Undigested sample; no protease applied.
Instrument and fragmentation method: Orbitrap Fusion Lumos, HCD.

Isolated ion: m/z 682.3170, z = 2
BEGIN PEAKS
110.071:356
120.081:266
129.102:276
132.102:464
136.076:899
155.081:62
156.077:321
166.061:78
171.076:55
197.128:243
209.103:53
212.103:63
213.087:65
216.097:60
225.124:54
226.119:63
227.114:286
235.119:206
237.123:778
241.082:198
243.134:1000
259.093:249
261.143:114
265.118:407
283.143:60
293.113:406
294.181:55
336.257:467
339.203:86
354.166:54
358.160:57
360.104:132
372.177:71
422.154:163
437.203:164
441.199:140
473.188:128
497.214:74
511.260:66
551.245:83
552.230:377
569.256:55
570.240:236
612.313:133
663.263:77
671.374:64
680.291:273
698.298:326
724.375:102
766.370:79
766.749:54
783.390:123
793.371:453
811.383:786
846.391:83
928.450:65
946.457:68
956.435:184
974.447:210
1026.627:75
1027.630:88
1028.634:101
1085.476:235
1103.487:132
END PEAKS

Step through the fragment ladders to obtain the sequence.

The uncharged mass of the precursor at m/z 682.3170 (2+) is 1362.619 Da.

b ions, from the N-terminus, starting at a proton (1.007):
b2 226.119: +225.112 = perhaps P + Q (order unknown)
b3 339.203: +113.084 = L/I
b5 569.256: +230.053 = a gap consistent with D + D
b6 698.298: +129.042 = E
b7 811.383: +113.085 = L/I
b8 974.447: +163.064 = Y
b9 1103.487: +129.040 = E
Gap from the last b ion to MH+ - H2O: 242.13 = perhaps E + L/I, or K + N (order unknown)

So far the sequence reads (225.112 Da)L(230.053 Da)ELYE(242.13 Da), with masses in place of the unread parts. Read L as L or I.

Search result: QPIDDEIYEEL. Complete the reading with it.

QP weighs 225.111, for the gap of 225.112.
DD weighs 230.054, for the gap of 230.053.
EL weighs 242.127, for the gap of 242.13.
Total: 1362.619 Da calculated, 1362.619 Da from the precursor.

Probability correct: 99%
What each peak is: y1 at 132.102, Y immonium at 136.076, b2 at 226.119, EE-H2O internal at 241.082, y2-H2O at 243.134, EE internal at 259.093, y2 at 261.143, YE-CO internal at 265.118, YE internal at 293.113, b3 at 339.203, DEI internal at 358.160, DDE internal at 360.104, y3-H2O at 372.177, YEE internal at 422.154, b4-NH3 at 437.203, PIDD internal at 441.199, IDDE internal at 473.188, b5-H2O at 551.245, b5-NH3 at 552.230, b5 at 569.256, PIDDE internal at 570.240, b6-H2O at 680.291, b6 at 698.298, a7 at 783.390, b7-H2O at 793.371, b7 at 811.383, a8 at 946.457, b8-H2O at 956.435, b8 at 974.447, b9-H2O at 1085.476, b9 at 1103.487